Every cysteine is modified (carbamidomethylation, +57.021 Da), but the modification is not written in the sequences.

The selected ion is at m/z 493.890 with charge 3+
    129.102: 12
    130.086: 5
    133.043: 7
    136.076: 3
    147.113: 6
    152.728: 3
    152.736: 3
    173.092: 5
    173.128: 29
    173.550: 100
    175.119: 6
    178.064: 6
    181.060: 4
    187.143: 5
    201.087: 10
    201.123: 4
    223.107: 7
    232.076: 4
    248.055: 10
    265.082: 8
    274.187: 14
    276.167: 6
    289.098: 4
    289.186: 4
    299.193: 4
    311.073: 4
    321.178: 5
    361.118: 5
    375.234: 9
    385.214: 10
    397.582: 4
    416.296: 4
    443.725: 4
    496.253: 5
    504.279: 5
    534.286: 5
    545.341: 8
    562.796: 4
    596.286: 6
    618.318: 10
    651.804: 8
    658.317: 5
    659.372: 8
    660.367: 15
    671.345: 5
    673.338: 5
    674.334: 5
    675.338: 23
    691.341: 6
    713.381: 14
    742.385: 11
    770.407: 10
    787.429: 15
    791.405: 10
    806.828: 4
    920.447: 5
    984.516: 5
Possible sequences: {"CQAEAEMDEIRK": 0.99}
Modified residues: only the fixed ones
Molecular formula: C58H98N18O23S2
Intensity explained: 19%
Cleavages seen: 8 of 11
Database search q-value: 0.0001
From protein: FK506-binding protein 15 (Fkbp15, Q6P9Q6)
Measured neutral mass: 1478.648 Da
Peak labels:
| m/z | ion |
|---|---|
| 147.113 | y1 +K |
| 416.296 | y3 +IR |
| 545.341 | y4 +E |
| 660.367 | y5 +D |
| 791.405 | y6 +M |
| 920.447 | y7 +E |
| 496.253 | y8++ +A |
| 596.286 | y10++ +AE |
| 289.098 | b2 +CQ |
| 129.102 | y1-H2O |
| 130.086 | y1-NH3 |
| 651.804 | y11-NH3++ |
| 133.043 | a1 |

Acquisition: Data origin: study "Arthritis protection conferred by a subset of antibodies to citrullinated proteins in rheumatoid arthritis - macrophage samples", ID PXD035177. The sample derives from Mus musculus. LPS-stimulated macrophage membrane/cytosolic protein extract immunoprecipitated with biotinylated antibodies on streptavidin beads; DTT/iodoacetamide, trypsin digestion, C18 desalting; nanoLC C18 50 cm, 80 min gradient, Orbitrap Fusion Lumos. Sample conditions: material: macrophage protein extract; treatment: LPS stimulation overnight; dose: 500 ng/ml LPS; extract: immunoprecipitation with biotinylated monoclonal antibody. Digestion protease: trypsin. Spectra from Orbitrap Fusion Lumos, fragmentation method HCD.